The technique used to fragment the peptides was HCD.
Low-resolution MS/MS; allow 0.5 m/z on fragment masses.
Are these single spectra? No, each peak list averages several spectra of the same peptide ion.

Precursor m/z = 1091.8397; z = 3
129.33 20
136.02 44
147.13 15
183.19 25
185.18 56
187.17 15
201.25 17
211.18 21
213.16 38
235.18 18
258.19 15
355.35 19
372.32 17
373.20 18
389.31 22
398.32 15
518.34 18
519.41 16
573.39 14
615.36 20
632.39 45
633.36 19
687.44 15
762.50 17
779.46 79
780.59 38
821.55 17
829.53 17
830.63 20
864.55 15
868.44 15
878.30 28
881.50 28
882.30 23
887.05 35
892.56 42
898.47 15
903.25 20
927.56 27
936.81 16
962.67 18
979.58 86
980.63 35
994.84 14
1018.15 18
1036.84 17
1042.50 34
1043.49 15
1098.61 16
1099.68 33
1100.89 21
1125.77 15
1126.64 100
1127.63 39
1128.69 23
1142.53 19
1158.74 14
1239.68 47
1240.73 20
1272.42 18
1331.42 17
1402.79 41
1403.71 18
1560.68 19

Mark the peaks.
147.13: y1; 389.31: y3; 518.34: y4; 632.39: y5; 779.46: y6; 892.56: y7; 979.58: y8; 1126.64: y9; 1239.68: y10; 1402.79: y11; 1272.42: y21^2; 213.16: b2; 573.39: b6; 829.53: b16^2; 887.05: b17^2; 936.81: b18^2; 1018.15: b19^2; 258.19: y2-NH3; 372.32: y3-NH3; 615.36: y5-NH3; 927.56: b18-H2O^2; 185.18: a2; 136.02: Y immonium; 633.36: y5 isotope; 780.59: y6 isotope; 980.63: y8 isotope; 1127.63: y9 isotope; 1240.73: y10 isotope; 1403.71: y11 isotope

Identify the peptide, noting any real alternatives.
VLSGDTGTPYHPDADMDVYIFSLFNENQK
Reliability: almost certain